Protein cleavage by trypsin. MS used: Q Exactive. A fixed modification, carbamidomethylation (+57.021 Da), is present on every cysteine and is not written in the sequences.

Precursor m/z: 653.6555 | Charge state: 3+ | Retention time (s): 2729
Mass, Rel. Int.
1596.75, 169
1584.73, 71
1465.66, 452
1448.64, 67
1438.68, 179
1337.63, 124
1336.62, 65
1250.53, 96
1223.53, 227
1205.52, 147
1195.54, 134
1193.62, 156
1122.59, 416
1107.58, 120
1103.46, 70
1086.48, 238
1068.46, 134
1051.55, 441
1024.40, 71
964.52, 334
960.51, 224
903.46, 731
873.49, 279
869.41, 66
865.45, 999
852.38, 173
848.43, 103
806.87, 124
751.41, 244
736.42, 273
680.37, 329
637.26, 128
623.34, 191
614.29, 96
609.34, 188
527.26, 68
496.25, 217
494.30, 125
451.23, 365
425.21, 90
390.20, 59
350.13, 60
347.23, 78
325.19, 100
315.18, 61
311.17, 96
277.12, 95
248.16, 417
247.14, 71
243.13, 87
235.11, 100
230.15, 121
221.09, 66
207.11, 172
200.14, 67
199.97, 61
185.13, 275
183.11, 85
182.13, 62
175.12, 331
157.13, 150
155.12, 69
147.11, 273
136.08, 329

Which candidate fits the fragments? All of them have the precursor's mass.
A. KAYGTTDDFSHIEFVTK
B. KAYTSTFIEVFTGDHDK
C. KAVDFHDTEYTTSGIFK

The answer is A, KAYGTTDDFSHIEFVTK. Count the b and y ions that match: 19 for A, 3 for B and 2 for C.

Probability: 0.99
Ions assigned: 147.11 = y1 | 248.16 = y2 | 347.23 = y3 | 494.30 = y4 | 623.34 = y5 | 736.42 = y6 | 873.49 = y7 | 960.51 = y8 | 1107.58 = y9 | 1337.63 = y11 | 1438.68 = y12 | 1596.75 = y14 | 200.14 = b2 | 852.38 = b8 | 1086.48 = b10 | 1223.53 = b11 | 1336.62 = b12 | 1465.66 = b13 | 806.87 = b14²⁺ | 230.15 = y2-H2O | 182.13 = b2-H2O | 183.11 = b2-NH3 | 1068.46 = b10-H2O | 1205.52 = b11-H2O | 1448.64 = b13-NH3 | 1195.54 = a11 | 350.13 = internal DFS | 390.20 = internal IEF | 527.26 = internal HIEF | 136.08 = immonium Y
Another precursor seems to contribute: IAASVNAAIASYR (2+, m/z 653.86): 175.12 = y1 | 185.13 = b2 | 425.21 = y3 | 496.25 = y4 | 609.34 = y5 | 680.37 = y6 | 751.41 = y7 | 865.45 = y8 | 964.52 = y9 | 1051.55 = y10 | 1122.59 = y11 | 1193.62 = y12